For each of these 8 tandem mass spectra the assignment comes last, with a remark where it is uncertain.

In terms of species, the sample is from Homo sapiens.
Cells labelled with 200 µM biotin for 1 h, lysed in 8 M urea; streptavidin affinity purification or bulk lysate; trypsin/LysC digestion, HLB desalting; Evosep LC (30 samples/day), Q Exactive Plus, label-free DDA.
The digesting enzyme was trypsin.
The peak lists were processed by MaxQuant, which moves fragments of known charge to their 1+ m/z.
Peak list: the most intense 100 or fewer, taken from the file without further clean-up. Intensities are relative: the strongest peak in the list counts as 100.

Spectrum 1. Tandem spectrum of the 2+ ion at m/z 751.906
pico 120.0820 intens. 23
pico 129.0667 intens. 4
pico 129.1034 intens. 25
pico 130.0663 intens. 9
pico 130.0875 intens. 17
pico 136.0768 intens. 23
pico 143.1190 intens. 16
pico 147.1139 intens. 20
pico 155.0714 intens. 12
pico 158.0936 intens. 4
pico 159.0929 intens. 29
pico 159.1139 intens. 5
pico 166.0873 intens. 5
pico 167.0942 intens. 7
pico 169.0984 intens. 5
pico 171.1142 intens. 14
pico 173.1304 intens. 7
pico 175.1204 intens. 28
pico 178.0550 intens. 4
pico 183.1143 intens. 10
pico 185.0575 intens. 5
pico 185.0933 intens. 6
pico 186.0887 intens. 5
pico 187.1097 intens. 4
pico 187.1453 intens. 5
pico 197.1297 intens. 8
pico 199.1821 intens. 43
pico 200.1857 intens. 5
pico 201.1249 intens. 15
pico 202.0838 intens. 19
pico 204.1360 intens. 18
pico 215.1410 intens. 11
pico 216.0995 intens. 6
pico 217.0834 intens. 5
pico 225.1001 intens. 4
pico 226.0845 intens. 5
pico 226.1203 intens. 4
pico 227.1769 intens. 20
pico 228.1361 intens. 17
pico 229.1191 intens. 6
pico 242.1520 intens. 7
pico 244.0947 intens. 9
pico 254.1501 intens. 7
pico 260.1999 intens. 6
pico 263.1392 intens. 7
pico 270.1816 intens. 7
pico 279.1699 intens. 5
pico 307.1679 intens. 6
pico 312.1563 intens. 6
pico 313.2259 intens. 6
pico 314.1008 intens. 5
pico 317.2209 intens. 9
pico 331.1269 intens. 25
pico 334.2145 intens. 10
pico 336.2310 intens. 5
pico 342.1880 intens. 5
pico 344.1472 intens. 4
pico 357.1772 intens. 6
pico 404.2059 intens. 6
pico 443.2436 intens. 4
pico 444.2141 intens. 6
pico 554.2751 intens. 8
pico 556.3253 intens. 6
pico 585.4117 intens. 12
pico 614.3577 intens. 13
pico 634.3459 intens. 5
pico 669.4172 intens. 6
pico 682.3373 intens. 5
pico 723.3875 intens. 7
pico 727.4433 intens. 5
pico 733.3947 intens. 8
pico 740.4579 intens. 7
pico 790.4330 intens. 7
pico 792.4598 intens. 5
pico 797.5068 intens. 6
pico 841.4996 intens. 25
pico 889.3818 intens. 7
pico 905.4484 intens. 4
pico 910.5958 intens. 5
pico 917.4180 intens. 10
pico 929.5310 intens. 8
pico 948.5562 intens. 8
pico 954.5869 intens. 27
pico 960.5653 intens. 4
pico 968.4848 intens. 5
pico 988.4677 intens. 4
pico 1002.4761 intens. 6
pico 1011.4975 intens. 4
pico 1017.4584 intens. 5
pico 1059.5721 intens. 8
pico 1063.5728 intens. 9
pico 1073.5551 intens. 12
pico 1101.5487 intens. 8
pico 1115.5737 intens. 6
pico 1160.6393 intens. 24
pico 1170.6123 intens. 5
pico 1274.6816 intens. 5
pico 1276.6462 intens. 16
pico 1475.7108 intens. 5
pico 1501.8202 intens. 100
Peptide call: LISEMH[Carbamidomethyl]SFIQIK
Chance of being right: 55%
Other contenders: none close
Measured neutral mass: 1501.797 Da
Annotation: 120.0820 is immonium F; 129.1034 is y1-H2O; 130.0875 is y1-NH3; 147.1139 is y1; 199.1821 is a2; 200.1857 is a2 iso1; 227.1769 is b2; 260.1999 is y2; 443.2436 is b4; 929.5310 is y7; 1002.4761 is b8; 1115.5737 is b9; 1276.6462 is y10

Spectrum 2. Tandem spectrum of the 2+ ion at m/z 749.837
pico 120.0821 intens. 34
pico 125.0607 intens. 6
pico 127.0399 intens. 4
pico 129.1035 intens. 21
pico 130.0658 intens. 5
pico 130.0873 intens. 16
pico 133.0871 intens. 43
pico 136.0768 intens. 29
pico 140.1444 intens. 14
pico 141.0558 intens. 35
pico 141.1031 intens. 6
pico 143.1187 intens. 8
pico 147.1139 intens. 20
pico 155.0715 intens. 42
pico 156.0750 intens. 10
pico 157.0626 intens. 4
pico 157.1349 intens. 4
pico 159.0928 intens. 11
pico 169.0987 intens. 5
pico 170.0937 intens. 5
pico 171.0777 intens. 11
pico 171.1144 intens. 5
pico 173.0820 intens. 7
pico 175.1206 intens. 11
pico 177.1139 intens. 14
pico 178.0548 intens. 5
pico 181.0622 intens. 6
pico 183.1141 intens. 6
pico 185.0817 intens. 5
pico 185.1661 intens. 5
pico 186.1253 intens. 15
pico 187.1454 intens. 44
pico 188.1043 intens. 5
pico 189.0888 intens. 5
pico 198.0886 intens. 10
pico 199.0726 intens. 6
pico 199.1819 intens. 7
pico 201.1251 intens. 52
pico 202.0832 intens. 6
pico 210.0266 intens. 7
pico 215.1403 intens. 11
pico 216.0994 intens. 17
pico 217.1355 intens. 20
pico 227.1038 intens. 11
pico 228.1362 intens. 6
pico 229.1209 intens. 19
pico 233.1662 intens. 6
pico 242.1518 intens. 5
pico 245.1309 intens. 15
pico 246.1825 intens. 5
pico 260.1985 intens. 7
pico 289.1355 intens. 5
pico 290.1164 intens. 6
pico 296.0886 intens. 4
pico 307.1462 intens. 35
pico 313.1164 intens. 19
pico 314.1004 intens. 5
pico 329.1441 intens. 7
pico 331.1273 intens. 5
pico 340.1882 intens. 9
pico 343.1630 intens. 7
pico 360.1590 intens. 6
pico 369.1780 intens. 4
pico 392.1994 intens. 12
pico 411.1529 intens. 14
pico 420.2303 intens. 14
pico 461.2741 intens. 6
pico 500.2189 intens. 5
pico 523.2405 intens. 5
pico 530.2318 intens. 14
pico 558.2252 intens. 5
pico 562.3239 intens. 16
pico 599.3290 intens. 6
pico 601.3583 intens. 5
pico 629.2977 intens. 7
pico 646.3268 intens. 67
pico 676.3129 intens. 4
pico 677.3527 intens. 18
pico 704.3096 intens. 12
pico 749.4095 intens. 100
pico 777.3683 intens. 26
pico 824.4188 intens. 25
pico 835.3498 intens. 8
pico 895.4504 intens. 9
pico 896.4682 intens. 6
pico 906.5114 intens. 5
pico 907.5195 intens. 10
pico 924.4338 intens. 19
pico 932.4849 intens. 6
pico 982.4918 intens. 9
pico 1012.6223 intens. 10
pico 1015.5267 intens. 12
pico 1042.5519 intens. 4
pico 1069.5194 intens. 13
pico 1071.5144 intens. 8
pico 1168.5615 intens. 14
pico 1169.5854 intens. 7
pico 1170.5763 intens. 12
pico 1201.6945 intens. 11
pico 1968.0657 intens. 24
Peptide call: QSDPFFMPEIC[Carbamidomethyl]K
Chance of being right: 99%
Other contenders: none close
Measured neutral mass: 1497.659 Da
Peptide ends: one end was not made by the enzyme
Annotation: 120.0821 is immonium F; 129.1035 is y1-H2O; 130.0873 is y1-NH3; 147.1139 is y1; 188.1043 is a2; 198.0886 is b2-H2O; 199.0726 is b2-NH3; 216.0994 is b2; 289.1355 is y2-H2O; 290.1164 is y2-NH3; 307.1462 is y2; 313.1164 is b3-H2O; 314.1004 is b3-NH3; 331.1273 is b3; 340.1882 is internal PEI; 360.1590 is internal DPF; 392.1994 is internal PFF; 411.1529 is b4-NH3; 420.2303 is y3; 500.2189 is internal PEIC[Carbamidomethyl]; 523.2405 is internal PFFM; 558.2252 is b5-NH3; 629.2977 is y5-NH3; 646.3268 is y5; 704.3096 is b6-H2O; 777.3683 is y6; 835.3498 is b7-H2O; 924.4338 is y7; 1071.5144 is y8; 1168.5615 is y9

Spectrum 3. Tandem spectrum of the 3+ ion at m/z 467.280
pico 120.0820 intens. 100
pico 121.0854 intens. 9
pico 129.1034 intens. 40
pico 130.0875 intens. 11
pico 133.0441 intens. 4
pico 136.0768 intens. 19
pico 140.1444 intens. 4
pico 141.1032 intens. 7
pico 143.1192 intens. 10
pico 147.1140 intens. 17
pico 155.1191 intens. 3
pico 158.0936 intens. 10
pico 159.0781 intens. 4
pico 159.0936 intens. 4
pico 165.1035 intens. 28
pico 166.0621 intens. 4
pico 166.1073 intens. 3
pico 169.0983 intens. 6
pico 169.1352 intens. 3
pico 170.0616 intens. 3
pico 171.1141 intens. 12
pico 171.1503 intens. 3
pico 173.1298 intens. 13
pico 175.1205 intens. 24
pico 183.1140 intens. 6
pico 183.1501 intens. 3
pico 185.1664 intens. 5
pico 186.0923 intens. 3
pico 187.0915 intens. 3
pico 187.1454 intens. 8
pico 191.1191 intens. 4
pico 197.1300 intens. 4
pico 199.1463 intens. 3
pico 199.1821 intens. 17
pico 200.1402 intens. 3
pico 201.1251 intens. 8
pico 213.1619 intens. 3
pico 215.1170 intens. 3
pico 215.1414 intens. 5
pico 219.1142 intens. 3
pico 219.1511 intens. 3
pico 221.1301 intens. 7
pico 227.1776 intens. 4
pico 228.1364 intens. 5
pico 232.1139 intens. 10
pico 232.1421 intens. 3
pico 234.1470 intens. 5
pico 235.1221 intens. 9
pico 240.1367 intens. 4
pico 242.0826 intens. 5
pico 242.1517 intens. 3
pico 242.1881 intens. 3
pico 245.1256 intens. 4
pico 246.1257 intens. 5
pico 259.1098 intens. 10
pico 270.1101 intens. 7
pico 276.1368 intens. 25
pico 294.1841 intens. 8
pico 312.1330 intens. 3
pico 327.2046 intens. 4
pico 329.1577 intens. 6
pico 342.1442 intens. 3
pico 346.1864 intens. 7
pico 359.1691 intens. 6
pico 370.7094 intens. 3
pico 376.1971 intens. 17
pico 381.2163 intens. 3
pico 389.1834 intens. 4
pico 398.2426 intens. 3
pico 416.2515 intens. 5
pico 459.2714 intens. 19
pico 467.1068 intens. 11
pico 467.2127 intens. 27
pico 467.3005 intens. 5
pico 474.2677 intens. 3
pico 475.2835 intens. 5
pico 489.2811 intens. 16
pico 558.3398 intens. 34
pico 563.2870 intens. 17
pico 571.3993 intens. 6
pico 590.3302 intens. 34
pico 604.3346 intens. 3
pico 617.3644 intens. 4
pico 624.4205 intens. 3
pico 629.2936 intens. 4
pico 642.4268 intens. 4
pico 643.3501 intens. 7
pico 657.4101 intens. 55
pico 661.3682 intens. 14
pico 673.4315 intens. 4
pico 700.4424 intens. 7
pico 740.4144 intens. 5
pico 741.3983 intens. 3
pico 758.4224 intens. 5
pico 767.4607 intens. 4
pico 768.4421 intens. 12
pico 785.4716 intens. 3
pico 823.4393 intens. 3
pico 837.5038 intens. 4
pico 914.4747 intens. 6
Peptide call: LIKLSSPATLNSR
Chance of being right: 99%
Other contenders: none close
Measured neutral mass: 1398.818 Da
Peptide ends: one end was not made by the enzyme
Annotation: 158.0936 is y1-NH3; 169.1352 is b3-H2O++; 175.1205 is y1; 199.1821 is a2; 227.1776 is b2; 245.1256 is y2-NH3; 359.1691 is y3-NH3; 370.7094 is y7-H2O++; 376.1971 is y3; 416.2515 is internal KLSS; 489.2811 is y4; 590.3302 is y5; 642.4268 is b6; 661.3682 is y6; 740.4144 is y7-H2O; 741.3983 is y7-NH3; 758.4224 is y7; 914.4747 is y9-H2O

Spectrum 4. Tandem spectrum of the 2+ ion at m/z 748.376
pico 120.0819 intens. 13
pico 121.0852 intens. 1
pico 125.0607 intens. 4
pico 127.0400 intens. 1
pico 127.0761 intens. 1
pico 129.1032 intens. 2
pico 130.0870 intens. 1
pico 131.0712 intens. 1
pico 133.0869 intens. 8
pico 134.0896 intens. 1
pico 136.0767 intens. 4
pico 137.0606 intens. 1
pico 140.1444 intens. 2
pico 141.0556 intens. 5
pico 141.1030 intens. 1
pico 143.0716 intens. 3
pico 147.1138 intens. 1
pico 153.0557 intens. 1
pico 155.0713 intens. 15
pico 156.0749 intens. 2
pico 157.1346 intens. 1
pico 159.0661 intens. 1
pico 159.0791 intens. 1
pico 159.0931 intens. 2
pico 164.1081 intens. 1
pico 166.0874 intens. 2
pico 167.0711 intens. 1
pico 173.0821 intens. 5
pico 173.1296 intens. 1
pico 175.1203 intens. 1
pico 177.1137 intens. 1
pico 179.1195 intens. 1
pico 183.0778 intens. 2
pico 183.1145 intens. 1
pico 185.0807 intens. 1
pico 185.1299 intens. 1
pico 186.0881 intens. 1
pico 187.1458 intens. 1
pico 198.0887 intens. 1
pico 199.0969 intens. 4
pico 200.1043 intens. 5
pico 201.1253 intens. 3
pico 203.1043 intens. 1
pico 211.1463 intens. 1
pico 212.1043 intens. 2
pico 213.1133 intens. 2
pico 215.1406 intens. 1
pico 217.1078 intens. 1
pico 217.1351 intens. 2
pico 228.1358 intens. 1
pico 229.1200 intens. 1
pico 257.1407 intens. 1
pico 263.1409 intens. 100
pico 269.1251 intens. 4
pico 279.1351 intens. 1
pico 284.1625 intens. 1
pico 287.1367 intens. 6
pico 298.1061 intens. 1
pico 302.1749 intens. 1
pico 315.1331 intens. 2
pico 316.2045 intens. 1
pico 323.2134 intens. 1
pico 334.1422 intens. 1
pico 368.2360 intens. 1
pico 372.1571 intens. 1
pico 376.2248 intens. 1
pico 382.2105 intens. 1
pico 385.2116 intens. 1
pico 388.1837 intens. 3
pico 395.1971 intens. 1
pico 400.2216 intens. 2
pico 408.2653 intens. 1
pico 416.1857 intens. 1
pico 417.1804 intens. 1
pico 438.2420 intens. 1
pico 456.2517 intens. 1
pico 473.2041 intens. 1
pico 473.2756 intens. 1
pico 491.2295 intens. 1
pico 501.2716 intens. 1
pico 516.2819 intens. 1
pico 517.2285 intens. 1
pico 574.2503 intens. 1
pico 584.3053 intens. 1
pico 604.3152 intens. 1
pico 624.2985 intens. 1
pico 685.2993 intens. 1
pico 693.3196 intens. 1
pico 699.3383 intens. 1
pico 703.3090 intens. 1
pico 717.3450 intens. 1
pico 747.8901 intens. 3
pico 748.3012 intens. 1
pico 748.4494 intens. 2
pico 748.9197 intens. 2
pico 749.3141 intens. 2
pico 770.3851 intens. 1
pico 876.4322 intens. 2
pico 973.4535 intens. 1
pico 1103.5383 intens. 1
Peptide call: AQSLTTGQEGFIPF
Chance of being right: 80%
Other contenders: none close
Measured neutral mass: 1494.737 Da
Annotation: 120.0819 is immonium F; 121.0852 is immonium F iso1; 159.0791 is internal TG; 166.0874 is y1; 173.1296 is internal SL-CO; 183.0778 is b2-NH3; 183.1145 is internal SL-H2O; 186.0881 is internal GQ; 187.1458 is internal LT-CO; 200.1043 is b2; 201.1253 is internal SL; 203.1043 is internal TT; 211.1463 is internal IP; 215.1406 is internal LT; 263.1409 is y2; 269.1251 is b3-H2O; 284.1625 is internal SLT-H2O; 287.1367 is b3; 302.1749 is internal SLT; 315.1331 is internal GQE; 334.1422 is internal EGF; 376.2248 is y3; 382.2105 is b4-H2O; 388.1837 is internal TTGQ; 400.2216 is b4; 473.2756 is a5; 501.2716 is b5; 584.3053 is b6-H2O; 876.4322 is y8-H2O

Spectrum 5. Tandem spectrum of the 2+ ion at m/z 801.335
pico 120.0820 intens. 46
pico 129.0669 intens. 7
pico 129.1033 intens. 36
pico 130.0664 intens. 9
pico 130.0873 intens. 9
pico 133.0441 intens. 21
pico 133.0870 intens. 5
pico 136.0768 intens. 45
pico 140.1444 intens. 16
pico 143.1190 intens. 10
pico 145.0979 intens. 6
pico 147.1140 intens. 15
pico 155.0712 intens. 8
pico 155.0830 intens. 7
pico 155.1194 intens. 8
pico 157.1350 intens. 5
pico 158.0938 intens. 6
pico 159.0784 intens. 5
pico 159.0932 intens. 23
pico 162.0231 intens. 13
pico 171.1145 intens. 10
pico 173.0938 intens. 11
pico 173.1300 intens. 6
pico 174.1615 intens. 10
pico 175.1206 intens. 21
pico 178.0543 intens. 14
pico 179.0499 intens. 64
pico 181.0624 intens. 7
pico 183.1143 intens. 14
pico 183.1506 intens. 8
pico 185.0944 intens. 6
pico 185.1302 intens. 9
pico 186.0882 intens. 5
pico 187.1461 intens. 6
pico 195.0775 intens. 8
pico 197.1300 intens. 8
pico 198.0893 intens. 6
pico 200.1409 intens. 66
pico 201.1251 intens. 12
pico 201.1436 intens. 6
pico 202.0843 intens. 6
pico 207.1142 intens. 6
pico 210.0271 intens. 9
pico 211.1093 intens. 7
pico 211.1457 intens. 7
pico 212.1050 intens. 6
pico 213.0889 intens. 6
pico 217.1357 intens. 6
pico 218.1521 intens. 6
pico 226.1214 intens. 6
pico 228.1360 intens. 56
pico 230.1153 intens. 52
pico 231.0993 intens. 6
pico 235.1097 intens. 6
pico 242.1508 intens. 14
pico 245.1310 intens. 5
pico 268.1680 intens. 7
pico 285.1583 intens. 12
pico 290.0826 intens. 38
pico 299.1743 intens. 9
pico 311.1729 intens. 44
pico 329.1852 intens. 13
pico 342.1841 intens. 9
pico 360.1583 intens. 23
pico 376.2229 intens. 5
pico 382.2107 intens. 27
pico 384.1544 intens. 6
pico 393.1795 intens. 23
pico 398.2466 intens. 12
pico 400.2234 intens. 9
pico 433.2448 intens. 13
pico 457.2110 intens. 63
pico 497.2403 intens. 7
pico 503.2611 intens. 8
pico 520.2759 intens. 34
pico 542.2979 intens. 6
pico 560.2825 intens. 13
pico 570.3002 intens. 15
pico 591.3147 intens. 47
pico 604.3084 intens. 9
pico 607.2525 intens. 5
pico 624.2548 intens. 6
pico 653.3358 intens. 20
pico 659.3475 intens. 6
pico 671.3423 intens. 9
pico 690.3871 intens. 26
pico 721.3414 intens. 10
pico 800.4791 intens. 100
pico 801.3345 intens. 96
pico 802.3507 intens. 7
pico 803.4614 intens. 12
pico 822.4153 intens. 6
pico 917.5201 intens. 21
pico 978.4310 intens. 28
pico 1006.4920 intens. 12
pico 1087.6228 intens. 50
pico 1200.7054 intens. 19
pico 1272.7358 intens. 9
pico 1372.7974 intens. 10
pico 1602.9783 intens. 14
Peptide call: TQYAC[Carbamidomethyl]PPFDLTEC[Carbamidomethyl]
Chance of being right: 65%
Other contenders: none close
Measured neutral mass: 1600.655 Da
Annotation: 120.0820 is immonium F; 133.0441 is immonium C(cam); 136.0768 is immonium Y; 179.0499 is y1; 212.1050 is b2-H2O; 213.0889 is b2-NH3; 230.1153 is b2; 290.0826 is y2-H2O; 342.1841 is internal PPF; 360.1583 is internal PFD; 393.1795 is b3; 457.2110 is internal PPFD; 570.3002 is internal PPFDL; 624.2548 is b5; 671.3423 is internal PPFDLT; 978.4310 is y8

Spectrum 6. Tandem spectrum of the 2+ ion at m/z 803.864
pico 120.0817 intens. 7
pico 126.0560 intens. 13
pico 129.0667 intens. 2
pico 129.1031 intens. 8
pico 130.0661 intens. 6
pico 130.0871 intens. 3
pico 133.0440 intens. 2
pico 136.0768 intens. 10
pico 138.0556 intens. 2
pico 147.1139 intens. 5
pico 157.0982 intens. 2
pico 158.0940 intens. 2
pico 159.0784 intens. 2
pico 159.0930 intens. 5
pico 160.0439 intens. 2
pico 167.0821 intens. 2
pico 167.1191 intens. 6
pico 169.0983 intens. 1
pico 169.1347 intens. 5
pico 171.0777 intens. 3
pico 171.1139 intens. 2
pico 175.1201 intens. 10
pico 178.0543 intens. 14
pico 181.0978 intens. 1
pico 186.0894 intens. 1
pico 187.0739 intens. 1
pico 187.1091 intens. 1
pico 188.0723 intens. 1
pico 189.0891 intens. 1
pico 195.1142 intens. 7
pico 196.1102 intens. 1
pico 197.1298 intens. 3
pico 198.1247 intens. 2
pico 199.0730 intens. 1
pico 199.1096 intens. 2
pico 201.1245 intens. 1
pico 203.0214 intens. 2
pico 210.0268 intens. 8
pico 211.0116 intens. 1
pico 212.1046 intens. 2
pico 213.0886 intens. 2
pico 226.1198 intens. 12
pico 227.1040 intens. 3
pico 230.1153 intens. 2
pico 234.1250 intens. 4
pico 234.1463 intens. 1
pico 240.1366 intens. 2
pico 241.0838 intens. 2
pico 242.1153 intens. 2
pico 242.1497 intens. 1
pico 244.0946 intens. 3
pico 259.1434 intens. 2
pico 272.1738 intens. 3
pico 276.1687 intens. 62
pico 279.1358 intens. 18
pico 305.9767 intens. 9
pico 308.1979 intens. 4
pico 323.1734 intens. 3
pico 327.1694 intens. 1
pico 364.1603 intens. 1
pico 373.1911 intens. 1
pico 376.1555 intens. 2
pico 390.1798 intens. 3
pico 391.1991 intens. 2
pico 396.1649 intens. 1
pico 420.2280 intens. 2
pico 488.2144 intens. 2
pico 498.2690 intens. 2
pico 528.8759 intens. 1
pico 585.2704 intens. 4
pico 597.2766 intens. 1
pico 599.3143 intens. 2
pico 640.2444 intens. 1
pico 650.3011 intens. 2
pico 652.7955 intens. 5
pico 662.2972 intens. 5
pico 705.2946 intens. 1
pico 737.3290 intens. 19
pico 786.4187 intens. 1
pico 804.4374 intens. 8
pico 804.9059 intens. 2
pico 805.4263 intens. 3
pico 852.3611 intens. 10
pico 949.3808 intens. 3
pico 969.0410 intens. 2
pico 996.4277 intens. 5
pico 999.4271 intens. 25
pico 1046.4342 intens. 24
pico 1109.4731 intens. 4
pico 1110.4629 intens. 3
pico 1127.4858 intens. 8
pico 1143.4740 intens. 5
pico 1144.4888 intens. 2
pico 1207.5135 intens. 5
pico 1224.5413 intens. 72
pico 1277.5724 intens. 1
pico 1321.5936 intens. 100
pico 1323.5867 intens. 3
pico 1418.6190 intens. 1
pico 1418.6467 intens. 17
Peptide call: TSPPPQFDSC[Carbamidomethyl]VDTR
Chance of being right: 99%
Other contenders: none close
Measured neutral mass: 1605.713 Da
Peptide ends: one end was not made by the enzyme
Annotation: 120.0817 is immonium F; 133.0440 is immonium C(cam); 158.0940 is y1-NH3; 167.1191 is internal PP-CO; 171.0777 is b2-H2O; 175.1201 is y1; 189.0891 is b2; 195.1142 is internal PP; 198.1247 is internal PQ-CO; 226.1198 is internal PQ; 259.1434 is y2-NH3; 276.1687 is y2; 323.1734 is internal PPQ; 373.1911 is internal PQF; 391.1991 is y3; 420.2280 is internal PPPQ; 488.2144 is internal PQFD; 585.2704 is internal PPQFD; 650.3011 is y5; 737.3290 is y6; 852.3611 is y7; 999.4271 is y8; 1109.4731 is y9-H2O; 1110.4629 is y9-NH3; 1127.4858 is y9; 1207.5135 is y10-NH3; 1224.5413 is y10; 1321.5936 is y11; 1418.6467 is y12

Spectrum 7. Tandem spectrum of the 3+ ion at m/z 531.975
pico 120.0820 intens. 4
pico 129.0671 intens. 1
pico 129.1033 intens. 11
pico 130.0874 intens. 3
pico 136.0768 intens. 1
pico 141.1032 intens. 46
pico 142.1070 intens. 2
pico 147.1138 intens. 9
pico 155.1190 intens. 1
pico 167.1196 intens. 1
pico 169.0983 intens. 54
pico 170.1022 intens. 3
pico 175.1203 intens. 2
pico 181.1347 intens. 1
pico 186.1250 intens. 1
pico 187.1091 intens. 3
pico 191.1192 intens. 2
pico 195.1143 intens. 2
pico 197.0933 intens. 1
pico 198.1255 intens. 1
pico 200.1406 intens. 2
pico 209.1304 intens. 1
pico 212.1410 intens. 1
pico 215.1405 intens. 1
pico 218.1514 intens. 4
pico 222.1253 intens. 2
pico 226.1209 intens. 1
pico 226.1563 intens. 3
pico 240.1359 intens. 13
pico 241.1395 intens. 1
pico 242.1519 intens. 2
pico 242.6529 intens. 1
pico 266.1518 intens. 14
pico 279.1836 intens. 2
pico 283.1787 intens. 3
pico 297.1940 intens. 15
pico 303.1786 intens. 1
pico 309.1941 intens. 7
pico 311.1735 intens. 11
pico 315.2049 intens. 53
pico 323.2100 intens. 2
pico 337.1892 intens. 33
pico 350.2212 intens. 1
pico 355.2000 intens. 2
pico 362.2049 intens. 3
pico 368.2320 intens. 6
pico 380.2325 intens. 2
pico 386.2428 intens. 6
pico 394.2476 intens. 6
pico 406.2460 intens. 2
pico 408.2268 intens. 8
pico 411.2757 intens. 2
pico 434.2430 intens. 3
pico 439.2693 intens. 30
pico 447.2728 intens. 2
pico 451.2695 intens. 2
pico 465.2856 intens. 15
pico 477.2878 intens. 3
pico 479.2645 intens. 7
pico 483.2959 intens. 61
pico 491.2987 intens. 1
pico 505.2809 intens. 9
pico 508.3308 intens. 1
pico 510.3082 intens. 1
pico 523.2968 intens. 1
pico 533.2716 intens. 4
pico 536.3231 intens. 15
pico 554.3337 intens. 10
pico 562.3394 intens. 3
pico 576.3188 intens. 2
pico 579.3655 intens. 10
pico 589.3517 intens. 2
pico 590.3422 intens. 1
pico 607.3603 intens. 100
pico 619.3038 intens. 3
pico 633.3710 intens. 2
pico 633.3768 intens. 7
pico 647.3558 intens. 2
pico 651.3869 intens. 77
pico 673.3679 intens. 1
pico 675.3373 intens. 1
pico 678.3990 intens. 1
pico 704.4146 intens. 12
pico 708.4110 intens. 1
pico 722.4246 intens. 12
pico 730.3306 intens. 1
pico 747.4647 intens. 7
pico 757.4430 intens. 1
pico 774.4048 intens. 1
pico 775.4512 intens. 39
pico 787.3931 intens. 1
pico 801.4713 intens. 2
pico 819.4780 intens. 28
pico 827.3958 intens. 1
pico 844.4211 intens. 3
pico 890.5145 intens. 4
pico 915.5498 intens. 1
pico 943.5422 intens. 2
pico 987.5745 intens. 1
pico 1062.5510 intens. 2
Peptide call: unknown
Measured neutral mass: 1592.903 Da

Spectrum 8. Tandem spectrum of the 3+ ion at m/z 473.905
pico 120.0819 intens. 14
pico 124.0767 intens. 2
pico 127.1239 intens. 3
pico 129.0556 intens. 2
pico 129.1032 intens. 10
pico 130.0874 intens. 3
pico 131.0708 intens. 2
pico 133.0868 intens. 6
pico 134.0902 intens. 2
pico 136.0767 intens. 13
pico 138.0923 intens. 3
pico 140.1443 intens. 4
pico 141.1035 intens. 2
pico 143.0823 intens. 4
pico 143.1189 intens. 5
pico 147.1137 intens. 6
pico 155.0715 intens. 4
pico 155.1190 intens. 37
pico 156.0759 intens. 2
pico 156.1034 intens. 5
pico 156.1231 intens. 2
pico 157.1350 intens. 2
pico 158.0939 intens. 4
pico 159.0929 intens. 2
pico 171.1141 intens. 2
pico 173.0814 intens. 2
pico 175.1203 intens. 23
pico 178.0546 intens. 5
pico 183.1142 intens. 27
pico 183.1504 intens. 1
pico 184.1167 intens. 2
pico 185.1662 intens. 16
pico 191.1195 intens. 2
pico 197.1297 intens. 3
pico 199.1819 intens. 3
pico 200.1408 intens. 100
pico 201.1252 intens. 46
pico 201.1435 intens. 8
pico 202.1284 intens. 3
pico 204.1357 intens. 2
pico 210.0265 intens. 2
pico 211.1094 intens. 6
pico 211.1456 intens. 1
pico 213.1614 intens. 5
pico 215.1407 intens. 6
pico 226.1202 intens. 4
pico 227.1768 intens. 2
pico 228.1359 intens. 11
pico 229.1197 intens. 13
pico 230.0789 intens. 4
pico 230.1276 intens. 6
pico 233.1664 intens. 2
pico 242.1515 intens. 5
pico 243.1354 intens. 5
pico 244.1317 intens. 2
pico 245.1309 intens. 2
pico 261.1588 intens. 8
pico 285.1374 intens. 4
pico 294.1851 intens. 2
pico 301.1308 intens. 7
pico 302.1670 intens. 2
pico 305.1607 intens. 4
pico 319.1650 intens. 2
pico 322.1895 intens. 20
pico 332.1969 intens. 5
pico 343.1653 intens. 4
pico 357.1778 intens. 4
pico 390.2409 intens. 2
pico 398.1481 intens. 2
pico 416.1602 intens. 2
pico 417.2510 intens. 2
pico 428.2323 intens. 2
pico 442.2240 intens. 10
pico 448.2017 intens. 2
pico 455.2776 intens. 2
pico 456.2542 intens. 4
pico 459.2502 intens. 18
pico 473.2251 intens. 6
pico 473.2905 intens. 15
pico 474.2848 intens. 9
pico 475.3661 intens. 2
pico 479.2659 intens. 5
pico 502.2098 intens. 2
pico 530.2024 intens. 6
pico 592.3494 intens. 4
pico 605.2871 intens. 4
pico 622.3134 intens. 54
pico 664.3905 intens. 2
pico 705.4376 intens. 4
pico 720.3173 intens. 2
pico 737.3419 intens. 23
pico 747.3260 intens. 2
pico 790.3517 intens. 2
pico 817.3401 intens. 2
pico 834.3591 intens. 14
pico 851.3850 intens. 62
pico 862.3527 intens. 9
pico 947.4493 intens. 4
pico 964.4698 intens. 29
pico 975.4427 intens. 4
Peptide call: [Carbamidomethyl]-GLEVINDYHFR
Chance of being right: 70%
Other contenders: none close
Measured neutral mass: 1418.693 Da
Annotation: 120.0819 is immonium F; 136.0767 is immonium Y; 158.0939 is y1-NH3; 175.1203 is y1; 185.1662 is internal VI-CO; 200.1408 is a2; 201.1252 is internal EV-CO; 201.1435 is a2 iso1; 202.1284 is internal EV-CO iso1; 211.1094 is internal EV-H2O; 213.1614 is internal VI; 215.1407 is internal LE-CO; 228.1359 is b2; 229.1197 is internal EV; 230.0789 is internal ND; 230.1276 is y3++; 243.1354 is internal LE; 285.1374 is internal HF; 301.1308 is internal YH; 305.1607 is y2-NH3; 322.1895 is y2; 343.1653 is internal IND; 357.1778 is b3; 416.1602 is internal DYH; 442.2240 is y3-NH3; 448.2017 is internal YHF; 459.2502 is y3; 530.2024 is internal NDYH; 605.2871 is y4-NH3; 622.3134 is y4; 720.3173 is y5-NH3; 737.3419 is y5; 834.3591 is y6-NH3; 851.3850 is y6; 947.4493 is y7-NH3; 964.4698 is y7